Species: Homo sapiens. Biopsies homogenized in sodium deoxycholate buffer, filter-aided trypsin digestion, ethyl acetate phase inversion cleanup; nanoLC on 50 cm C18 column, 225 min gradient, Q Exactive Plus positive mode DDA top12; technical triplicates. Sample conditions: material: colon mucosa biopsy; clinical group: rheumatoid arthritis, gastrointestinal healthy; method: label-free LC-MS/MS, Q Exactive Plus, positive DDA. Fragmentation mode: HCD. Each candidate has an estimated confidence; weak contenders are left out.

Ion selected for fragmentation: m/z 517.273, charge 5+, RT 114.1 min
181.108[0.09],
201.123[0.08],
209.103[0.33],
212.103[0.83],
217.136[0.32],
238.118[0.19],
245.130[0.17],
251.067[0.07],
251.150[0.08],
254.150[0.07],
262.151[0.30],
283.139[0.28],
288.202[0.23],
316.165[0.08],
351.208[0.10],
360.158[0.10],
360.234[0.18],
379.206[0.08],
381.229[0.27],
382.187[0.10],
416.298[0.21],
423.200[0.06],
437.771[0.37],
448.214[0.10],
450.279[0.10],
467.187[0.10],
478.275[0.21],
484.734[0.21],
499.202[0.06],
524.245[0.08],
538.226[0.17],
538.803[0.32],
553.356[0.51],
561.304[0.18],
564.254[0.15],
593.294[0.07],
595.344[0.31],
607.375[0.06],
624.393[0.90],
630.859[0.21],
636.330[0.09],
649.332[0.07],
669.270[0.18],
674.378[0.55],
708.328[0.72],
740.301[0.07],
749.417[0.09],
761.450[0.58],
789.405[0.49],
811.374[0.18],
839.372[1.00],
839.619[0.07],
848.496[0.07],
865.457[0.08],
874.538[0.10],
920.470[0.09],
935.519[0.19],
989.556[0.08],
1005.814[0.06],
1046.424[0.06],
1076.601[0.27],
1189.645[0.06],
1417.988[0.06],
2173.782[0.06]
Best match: AVAHVDDMPNALSALSDLHAHKLR with an M+1 precursor, probable
Theoretical neutral mass: 2580.3231 Da; Protein match: Hemoglobin subunit alpha (HBA1, P69905); Residues: 70-93; Measured neutral mass: 2581.329 Da (M+1 peak)
Peaks accounted for:
y2	288.20
y3	416.30
y4	553.36
y5	624.39
y6	761.45
y6^2+	381.23
y7	874.54
y7^2+	437.77
y8	989.56
y9	1076.60
y9^2+	538.80
y10^2+	595.34
y11^2+	630.86
y12^2+	674.38
b4	379.21
b5	478.28
b6	593.29
b7	708.33
b8	839.37
y5-NH3	607.38
a5	450.28
a8	811.37
AH-CO internal	181.11
LS internal	201.12
AH internal	209.10
PN internal	212.10
LH internal	251.15
PNA internal	283.14
AHVD internal	423.20
HVDD internal	467.19